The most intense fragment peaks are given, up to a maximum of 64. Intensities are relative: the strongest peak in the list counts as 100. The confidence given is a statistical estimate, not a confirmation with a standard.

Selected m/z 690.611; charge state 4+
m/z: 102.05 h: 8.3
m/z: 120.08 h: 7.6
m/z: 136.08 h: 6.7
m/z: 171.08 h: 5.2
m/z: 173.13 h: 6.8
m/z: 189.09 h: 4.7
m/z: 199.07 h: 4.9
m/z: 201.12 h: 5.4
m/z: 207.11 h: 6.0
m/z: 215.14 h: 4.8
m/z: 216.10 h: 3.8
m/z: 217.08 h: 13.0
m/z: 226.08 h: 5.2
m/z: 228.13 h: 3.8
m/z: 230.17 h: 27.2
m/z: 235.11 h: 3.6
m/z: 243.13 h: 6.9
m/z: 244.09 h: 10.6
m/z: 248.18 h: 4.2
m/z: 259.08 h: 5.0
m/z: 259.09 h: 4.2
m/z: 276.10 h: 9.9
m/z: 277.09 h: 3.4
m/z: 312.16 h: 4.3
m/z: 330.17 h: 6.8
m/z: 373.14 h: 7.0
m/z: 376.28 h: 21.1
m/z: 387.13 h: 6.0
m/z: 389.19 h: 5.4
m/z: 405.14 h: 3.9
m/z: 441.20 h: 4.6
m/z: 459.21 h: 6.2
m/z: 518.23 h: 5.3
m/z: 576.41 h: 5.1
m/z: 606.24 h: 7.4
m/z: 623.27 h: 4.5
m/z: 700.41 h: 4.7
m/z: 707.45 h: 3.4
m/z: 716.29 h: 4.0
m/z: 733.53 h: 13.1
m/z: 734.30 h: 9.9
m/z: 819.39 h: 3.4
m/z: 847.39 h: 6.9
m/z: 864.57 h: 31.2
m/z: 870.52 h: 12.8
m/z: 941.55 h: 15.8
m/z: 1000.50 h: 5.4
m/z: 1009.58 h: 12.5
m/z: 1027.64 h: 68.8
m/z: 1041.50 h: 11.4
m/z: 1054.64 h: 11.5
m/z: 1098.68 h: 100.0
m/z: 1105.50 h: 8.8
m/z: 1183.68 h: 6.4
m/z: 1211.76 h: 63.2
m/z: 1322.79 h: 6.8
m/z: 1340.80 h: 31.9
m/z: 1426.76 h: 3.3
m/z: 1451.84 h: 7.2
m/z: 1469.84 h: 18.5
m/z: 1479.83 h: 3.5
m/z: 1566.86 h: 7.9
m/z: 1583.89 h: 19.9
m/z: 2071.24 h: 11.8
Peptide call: TDLEM(+15.99)QIESLNEELAYMK(+229.16)K(+229.16)
Certainty: secure, 99%
Mods: oxidation on M5, a TMT 6/10/11-plex tag on K18 and a TMT 6/10/11-plex tag on K19; Chemical formula: C114[13C]8H201N25[15N]2O40S2; Calculated mass: 2758.4175 Da; Bond coverage: 15 of 18; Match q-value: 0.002; Measured neutral mass: 2758.415 Da; Residues the ladder does not order: T1-D2, E8-L10
Explained peaks:
Imm-E	102.05
Imm-Y	136.08
int(SL-CO)	173.13
a2	189.09
b2-H2O	199.07
int(SL)	201.12
int(AY-CO)	207.11
int(LE-CO)	215.14
int(NE-CO)	216.10
b2	217.08
int(NE-H2O)	226.08
int(LN)	228.13
whole tag	230.17
int(AY)	235.11
int(LE)	243.13
int(NE)	244.09
int(EM(+15.99)-H2O)	259.08
int(EE)	259.09
int(M(+15.99)Q)	276.10
int(EM(+15.99))	277.09
b3-H2O	312.16
b3	330.17
int(NEE)	373.14
y1	376.28
int(EM(+15.99)Q-H2O)	387.13
int(M(+15.99)QI)	389.19
int(EM(+15.99)Q)	405.14
b4-H2O	441.20
b4	459.21
int(LEM(+15.99)Q)	518.23
b5	606.24
b6-H2O	716.29
y2	733.53
b6	734.30
a7	819.39
b7	847.39
y3	864.57
y4	1027.64
y5	1098.68
y6	1211.76
y7-H2O	1322.79
y7	1340.80
y8-H2O	1451.84
y8	1469.84
y9-NH3	1566.86
y9	1583.89

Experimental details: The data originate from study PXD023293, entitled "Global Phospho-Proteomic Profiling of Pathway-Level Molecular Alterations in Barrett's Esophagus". Sample from Homo sapiens. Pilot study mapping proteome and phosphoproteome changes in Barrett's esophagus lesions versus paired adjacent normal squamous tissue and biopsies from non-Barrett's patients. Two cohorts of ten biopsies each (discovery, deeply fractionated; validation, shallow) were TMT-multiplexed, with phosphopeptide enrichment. Cleaved with trypsin. The measurements were made on Q Exactive HF-X. The peak lists were processed by MaxQuant, which moves fragments of known charge to their 1+ m/z.